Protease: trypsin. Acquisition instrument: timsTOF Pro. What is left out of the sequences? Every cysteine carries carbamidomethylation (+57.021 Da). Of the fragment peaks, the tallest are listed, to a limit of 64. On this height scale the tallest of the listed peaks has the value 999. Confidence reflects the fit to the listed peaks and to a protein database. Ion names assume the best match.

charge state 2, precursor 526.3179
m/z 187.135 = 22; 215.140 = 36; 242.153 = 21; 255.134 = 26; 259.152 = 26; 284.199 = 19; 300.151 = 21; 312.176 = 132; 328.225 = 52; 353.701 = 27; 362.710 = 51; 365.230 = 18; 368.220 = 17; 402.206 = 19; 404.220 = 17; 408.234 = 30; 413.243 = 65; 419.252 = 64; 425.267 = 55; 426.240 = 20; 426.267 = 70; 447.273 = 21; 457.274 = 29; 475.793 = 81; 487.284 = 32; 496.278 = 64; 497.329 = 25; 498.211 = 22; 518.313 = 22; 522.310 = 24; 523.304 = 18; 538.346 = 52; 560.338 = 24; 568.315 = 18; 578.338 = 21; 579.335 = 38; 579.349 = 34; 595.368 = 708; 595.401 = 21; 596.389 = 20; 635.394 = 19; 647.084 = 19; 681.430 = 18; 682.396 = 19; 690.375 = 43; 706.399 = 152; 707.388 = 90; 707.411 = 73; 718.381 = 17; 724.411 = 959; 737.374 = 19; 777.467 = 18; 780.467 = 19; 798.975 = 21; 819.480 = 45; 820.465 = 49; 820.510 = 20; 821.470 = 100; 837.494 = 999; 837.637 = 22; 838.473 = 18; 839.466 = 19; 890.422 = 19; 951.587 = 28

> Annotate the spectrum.
312.176,y2 +HR
425.267,y3 +L
538.346,y4 +L
595.368,y5 +G
724.411,y6 +E
362.710,y6++
837.494,y7 +L
419.252,y7++
475.793,y8++ +L
215.140,b2 +TL
328.225,b3 +L
408.234,y3-NH3
578.338,y5-NH3
706.399,y6-H2O
707.388,y6-NH3
353.701,y6-H2O++
819.480,y7-H2O
820.465,y7-NH3
496.278,b5-H2O
284.199,int GLL
413.243,int LLEG

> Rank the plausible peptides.
TLLEGLLHR
How sure: secure